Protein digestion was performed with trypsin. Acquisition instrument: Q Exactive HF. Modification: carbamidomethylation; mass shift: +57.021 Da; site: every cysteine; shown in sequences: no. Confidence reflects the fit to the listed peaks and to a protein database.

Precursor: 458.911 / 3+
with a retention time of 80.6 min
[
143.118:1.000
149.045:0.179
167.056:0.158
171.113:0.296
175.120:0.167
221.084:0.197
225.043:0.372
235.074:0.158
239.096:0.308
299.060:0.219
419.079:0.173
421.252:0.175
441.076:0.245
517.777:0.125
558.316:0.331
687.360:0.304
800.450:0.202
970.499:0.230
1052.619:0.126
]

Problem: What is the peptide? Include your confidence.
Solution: VAGISM[+15.9949]LEHVFR, 99%

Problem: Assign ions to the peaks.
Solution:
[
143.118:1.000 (a2)
149.045:0.179 (unknown)
167.056:0.158 (unknown)
171.113:0.296 (b2)
175.120:0.167 (y1)
221.084:0.197 (unknown)
225.043:0.372 (unknown)
235.074:0.158 (internal-SM[+15.9949])
239.096:0.308 (unknown)
299.060:0.219 (unknown)
419.079:0.173 (unknown)
421.252:0.175 (unknown)
441.076:0.245 (unknown)
517.777:0.125 (unknown)
558.316:0.331 (y4)
687.360:0.304 (y5)
800.450:0.202 (y6)
970.499:0.230 (unknown)
1052.619:0.126 (unknown)
]